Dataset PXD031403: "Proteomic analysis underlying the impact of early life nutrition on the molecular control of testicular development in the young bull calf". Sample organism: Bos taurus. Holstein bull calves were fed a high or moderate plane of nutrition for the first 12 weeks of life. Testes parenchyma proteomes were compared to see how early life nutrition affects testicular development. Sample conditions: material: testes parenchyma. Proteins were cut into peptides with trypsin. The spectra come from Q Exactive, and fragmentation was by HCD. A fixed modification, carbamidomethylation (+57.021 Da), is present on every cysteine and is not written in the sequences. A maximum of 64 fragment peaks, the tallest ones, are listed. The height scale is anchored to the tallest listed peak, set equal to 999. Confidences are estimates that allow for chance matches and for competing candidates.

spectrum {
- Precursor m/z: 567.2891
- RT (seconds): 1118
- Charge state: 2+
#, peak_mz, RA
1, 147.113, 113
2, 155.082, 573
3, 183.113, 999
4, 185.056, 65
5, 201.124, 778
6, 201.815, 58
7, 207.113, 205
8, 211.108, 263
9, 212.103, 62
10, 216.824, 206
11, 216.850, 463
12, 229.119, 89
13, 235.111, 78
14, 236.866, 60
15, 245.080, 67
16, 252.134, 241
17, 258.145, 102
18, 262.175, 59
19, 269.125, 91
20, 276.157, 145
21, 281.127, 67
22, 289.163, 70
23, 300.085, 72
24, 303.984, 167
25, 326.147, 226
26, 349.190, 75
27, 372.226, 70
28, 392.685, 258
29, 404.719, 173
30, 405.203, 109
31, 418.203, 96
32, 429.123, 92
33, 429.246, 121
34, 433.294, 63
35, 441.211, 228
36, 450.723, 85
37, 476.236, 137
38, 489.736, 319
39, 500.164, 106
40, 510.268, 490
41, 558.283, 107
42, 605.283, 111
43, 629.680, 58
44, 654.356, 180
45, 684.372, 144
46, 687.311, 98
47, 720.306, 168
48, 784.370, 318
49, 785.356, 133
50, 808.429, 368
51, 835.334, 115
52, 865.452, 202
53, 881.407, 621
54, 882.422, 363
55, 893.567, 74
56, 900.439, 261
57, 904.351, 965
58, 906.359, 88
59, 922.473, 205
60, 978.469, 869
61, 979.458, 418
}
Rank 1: GGPGGPGPQGPAGK
Estimated probability: 0.99
Precursor mass error: +1.0 ppm
Matched intensity: 18%
Bonds covered: 8 of 13
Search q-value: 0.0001
Protein match: Collagen alpha-1(III) chain (COL3A1, P04258)
Position in protein: 441-454
Precursor neutral mass: 1132.564 Da
Order taken from the database: P6-G7, P8-Q9, P11-G13
Assignments: 147.113 = y1, 212.103 = b3, 258.145 = y3-NH3, 269.125 = b4, 326.147 = b5, 372.226 = y4, 404.719 = y9(2+), 429.246 = y5, 510.268 = y12(2+), 558.283 = parent-H2O(2+), 654.356 = y7, 808.429 = y9, 865.452 = y10, 922.473 = y11